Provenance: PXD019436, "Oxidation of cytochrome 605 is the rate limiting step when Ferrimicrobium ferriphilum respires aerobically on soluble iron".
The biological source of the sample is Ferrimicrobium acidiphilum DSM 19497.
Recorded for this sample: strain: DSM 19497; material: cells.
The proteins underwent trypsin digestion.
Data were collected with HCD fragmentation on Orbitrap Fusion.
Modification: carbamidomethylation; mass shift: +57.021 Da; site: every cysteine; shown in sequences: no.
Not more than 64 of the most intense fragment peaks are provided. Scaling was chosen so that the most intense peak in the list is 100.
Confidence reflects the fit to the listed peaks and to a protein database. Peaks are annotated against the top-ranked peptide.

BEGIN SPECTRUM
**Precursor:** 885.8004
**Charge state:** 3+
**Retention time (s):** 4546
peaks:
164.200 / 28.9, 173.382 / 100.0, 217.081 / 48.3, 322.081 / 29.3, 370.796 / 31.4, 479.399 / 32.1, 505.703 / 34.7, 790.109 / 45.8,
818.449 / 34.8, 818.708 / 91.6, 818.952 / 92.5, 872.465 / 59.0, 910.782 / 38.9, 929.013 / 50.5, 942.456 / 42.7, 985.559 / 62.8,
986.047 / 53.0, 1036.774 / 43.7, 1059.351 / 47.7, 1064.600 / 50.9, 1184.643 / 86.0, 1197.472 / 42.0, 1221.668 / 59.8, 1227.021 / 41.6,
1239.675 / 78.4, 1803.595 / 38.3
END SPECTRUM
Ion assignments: 1239.675: y11; 872.465: y15^2; 929.013: y16^2 +L; 985.559: y17^2 +L; 1184.643: y21^2; 217.081: b2 +TD; 1221.668: y11-H2O
Possible identities:
1. TDAPDSVLLYEVLGTLEDVLHLSR [0.90]
Mods: none
Molecular formula: C118H191N29O40
Monoisotopic mass: 2654.3803 Da
Precursor error: -0.4 ppm
Share of listed intensity explained: 33%
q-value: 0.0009
Taxon: Ferrimicrobium acidiphilum
Cleavage: one end was not made by the enzyme
Residues whose order the peaks leave open: T1-D2, P4-V7, Y10-L13, G14-R24